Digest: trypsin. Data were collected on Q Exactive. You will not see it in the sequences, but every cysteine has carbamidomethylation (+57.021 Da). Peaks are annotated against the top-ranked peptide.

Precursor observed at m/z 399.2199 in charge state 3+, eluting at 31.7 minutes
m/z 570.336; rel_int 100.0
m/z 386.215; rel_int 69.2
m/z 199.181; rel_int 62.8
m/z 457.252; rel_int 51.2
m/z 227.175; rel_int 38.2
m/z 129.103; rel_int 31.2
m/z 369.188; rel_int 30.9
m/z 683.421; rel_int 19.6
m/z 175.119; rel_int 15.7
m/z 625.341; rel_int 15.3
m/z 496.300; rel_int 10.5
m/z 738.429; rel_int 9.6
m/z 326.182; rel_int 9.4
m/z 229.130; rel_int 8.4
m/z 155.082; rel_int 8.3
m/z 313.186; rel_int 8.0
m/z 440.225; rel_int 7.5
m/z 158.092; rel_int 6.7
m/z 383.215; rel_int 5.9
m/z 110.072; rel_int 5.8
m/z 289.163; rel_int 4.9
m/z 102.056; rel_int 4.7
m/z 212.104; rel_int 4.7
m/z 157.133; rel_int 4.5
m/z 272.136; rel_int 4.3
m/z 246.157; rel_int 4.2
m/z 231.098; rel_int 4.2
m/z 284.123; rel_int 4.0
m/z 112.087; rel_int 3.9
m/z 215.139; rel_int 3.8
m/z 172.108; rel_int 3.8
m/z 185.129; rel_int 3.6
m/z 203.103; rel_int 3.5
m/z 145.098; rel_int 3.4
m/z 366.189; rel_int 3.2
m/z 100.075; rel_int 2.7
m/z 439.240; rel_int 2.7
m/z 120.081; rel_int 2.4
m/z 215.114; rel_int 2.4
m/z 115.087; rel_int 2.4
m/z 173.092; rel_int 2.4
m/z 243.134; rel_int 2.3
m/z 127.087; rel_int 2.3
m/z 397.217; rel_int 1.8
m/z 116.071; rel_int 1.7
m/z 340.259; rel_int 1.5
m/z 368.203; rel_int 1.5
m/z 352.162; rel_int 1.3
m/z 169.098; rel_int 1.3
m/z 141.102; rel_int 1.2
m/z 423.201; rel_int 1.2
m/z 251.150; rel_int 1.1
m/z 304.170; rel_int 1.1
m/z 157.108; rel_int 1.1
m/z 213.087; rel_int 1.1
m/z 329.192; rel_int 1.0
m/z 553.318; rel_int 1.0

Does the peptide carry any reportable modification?
Negative.

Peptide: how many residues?
Number of residues: 11.

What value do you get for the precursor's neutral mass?
It comes to 1194.638 Da, via (m/z − 1.00728) × 3.

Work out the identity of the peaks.
ion	m/z
y1 +R	175.119
y2 +A	246.157
y3 +H	383.215
y4 +I	496.300
y5 +E	625.341
y6 +I	738.429
y1-H2O	157.108
y1-NH3	158.092
y2-NH3	229.130
y3-NH3	366.189
y5-H2O 2+	304.170
a2	129.103
immonium E	102.056
immonium H	110.072
immonium R-NH3	112.087

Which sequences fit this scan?
1. GVATEIEIHAR	99%
Another precursor seems to contribute: ILIAPGGR, charge 2, m/z 398.76; its peaks: b2 227.175, y3 289.163, b3 340.259, y4 386.215, y5 457.252, y6 570.336, y7 683.421